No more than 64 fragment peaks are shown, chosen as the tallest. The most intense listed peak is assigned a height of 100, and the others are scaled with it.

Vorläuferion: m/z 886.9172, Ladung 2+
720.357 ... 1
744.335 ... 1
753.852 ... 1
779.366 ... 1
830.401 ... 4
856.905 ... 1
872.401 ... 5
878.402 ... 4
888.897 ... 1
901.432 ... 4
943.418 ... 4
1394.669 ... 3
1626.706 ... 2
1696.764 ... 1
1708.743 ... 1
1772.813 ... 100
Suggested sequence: SQYHDLQAPDNQQTK (very likely, 90%)
Error: +4.1 ppm; Bond coverage: 6 of 14; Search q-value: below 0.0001; From protein: SH2 domain-containing protein 4A (SH2D4A, Q9H788); Organism: Homo sapiens; Neutral mass: 1771.820 Da; Order not shown by the fragments: S1-Q2, H4-L6, P9-T14
Annotated peaks:
ion	m/z
prec	1772.813
b7	872.401
prec-NH3++	878.402
b8	943.418
y8	901.432
y7	830.401
y12	1394.669
b14	1626.706
y13++	779.366
b6	744.335

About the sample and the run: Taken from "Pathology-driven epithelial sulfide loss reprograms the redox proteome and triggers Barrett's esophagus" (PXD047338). Organism(s): Homo sapiens. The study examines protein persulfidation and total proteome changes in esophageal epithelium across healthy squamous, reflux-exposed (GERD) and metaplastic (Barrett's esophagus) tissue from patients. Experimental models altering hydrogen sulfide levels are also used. The protease used was trypsin. Spectra were acquired on timsTOF Pro 2.